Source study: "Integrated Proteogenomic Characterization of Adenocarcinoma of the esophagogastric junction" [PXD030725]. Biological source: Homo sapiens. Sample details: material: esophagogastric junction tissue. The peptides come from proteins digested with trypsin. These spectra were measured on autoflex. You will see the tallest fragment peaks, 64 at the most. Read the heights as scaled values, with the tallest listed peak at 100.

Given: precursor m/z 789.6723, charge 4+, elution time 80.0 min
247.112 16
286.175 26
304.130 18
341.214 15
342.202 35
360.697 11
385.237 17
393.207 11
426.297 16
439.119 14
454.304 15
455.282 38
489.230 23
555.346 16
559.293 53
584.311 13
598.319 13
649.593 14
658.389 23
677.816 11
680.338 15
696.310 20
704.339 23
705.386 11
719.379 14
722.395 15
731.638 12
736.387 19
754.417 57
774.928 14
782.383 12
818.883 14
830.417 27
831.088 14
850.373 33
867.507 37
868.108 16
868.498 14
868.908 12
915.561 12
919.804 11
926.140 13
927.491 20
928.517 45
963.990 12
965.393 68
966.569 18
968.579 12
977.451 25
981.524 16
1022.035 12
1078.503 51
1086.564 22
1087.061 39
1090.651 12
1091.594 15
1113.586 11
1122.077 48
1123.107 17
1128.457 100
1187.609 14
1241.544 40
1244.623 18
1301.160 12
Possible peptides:
  TLAVGLINMAEVMQHPNEGALVLGLHSNVK, probability 0.90
PTMs: none
Precursor error: -1.0 ppm
Explained intensity: 27%
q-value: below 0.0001
Taxon: Homo sapiens
Precursor neutral mass: 3154.660 Da
Matched peaks: 286.175 b3; 341.214 int. LIN; 385.237 b4; 555.346 b6; 584.311 y5; 754.417 y7; 867.507 y8; 963.990 y18-NH3^2+; 966.569 y9; 1022.035 y19^2+; 1086.564 y20^2+; 1087.061 y20^2+ M+1; 1113.586 b11; 1122.077 y21^2+; 1187.609 y22^2+; 1244.623 y23^2+; 1301.160 y24^2+